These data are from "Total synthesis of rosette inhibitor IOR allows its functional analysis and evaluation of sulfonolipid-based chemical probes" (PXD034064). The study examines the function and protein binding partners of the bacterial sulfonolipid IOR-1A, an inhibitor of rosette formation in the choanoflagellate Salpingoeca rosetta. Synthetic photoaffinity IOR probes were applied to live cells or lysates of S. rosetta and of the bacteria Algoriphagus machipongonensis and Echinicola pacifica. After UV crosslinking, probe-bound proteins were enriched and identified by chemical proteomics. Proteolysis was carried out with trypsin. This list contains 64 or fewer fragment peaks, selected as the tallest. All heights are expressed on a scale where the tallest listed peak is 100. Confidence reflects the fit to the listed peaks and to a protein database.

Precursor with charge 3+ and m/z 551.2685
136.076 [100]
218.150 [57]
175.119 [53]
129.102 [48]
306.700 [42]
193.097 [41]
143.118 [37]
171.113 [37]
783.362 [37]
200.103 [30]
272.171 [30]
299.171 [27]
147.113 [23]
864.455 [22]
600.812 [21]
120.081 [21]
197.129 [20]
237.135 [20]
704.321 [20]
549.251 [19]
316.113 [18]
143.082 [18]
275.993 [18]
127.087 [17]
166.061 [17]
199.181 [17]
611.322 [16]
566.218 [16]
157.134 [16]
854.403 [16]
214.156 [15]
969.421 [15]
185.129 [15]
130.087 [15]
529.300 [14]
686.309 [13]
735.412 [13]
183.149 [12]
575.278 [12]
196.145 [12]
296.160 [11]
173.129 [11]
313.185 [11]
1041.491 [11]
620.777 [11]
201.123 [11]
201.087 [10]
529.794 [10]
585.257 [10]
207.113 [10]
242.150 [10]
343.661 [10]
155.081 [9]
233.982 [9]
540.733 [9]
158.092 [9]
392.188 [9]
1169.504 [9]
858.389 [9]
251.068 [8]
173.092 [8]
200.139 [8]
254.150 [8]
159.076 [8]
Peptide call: VAQLAAEDAPHSEDAK
ID confidence: secure, 99%
Modified residues: none; Theoretical neutral mass: 1650.7849 Da; Precursor mass error: -0.8 ppm; Protein: LRRK2 ARM repeat domain-containing protein (PTSG_04942, F2U923); Residues: 136-151; Taxon: Salpingoeca rosetta; Residues whose order the peaks leave open: V1-A2, A6-E7, S12-D14
Peak identities: 218.150 (y2), 129.102 (y1-H2O), 143.118 (a2), 171.113 (b2), 783.362 (y7), 299.171 (b3), 147.113 (y1), 549.251 (y5), 316.113 (int AED), 566.218 (int PHSED), 854.403 (y8), 969.421 (y9), 130.087 (y1-NH3), 686.309 (y6), 313.185 (int AQL), 620.777 (y12++), 201.123 (y2-NH3), 585.257 (y11++), 343.661 (y6++), 540.733 (y10-H2O++), 392.188 (y7++), 1169.504 (y11), 200.139 (y2-H2O)